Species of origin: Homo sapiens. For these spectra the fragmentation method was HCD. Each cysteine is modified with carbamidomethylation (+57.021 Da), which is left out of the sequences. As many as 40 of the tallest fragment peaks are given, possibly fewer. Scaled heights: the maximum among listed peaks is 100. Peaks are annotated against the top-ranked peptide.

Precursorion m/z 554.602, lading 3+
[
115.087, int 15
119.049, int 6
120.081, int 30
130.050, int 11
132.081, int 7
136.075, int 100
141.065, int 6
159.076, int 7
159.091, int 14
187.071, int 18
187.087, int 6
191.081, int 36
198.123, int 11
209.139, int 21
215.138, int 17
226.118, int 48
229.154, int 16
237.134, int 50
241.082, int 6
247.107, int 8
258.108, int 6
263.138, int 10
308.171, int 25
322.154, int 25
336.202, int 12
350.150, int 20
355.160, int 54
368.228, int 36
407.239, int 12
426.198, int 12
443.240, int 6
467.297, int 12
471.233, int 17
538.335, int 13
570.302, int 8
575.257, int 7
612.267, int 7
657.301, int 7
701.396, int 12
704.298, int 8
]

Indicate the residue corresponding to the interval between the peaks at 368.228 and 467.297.
The spacing of 99.069 matches valine (V), whose residue mass is 99.068.

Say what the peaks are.
136.075 is immonium Y, 159.091 is immonium W, 258.108 is internal-EAG, 308.171 is internal-AVH, 322.154 is a2, 336.202 is internal-VHV, 350.150 is b2, 355.160 is internal-PQE, 368.228 is y3, 407.239 is internal-AVHV, 426.198 is internal-PQEA, 467.297 is y4, 471.233 is internal-YAVH, 538.335 is y5, 575.257 is b4, 701.396 is y6, 704.298 is b5

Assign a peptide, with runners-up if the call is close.
#1 YWPQEAGEYAVHVL - high

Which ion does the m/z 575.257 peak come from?
m/z 575.257 corresponds to b4, i.e. the first 4 residues (YWPQ), charge 1+.